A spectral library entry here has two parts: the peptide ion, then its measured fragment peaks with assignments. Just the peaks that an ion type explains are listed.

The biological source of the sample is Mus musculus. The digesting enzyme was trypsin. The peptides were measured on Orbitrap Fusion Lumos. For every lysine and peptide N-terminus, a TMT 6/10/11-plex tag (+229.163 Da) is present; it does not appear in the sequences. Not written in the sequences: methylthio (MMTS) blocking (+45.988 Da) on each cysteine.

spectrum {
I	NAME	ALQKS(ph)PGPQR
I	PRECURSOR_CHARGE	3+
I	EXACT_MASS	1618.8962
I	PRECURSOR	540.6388
175.119 [4] "y1"
230.170 [7] "whole tag"
301.207 [2] "b1"
383.203 [1] "y3-NH3"
400.230 [2] "y3"
414.291 [1] "b2"
441.789 [4] "b4-NH3^2+"
450.307 [2] "b4^2+"
484.818 [26] "b5-H3PO4^2+"
507.979 [100] "prec-H3PO4^3+"
534.633 [4] "prec-H2O^3+"
537.278 [2] "y5-NH3"
542.349 [1] "b3"
554.304 [20] "y5"
561.855 [5] "b7-H3PO4^2+"
610.843 [2] "b7^2+"
611.366 [1] "y9-H3PO4^2+"
674.407 [2] "b9-H3PO4^2+"
}
Confidence: 99%